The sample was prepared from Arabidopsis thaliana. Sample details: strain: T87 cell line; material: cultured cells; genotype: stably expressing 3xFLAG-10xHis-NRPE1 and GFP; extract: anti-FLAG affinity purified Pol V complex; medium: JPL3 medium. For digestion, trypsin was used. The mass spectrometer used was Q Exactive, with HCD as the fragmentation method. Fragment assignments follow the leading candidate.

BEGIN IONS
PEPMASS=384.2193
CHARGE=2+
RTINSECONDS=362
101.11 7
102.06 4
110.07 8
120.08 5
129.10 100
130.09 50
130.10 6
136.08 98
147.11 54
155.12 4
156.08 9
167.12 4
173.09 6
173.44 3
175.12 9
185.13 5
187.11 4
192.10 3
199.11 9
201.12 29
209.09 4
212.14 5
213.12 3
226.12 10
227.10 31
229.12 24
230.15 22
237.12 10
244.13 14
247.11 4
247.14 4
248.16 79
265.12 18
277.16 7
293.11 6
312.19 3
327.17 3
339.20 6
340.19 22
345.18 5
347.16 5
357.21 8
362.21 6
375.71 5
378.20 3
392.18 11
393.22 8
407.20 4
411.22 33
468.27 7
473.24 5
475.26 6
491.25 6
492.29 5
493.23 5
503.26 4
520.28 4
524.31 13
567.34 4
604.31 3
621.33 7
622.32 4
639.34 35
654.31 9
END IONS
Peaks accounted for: immonium K at 101.11, y1-H2O+ at 129.10, y1-NH3+ at 130.09, y1-H2O+ isotope at 130.10, immonium Y at 136.08, y1+ at 147.11, b2+ at 173.09, b3-H2O+ at 226.12, b3+ at 244.13, b4-H2O+ at 327.17, b4+ at 345.18, internal-AATI at 357.21, p-NH3++ at 375.71, internal-TIY at 378.20, y4+ at 524.31, b6+ at 621.33
Assignment: TAATIYK
Confidence: fair, 75%
Next best: TASFITK - speculative, 5%; other - speculative, 20%
Different peptides fit this precursor.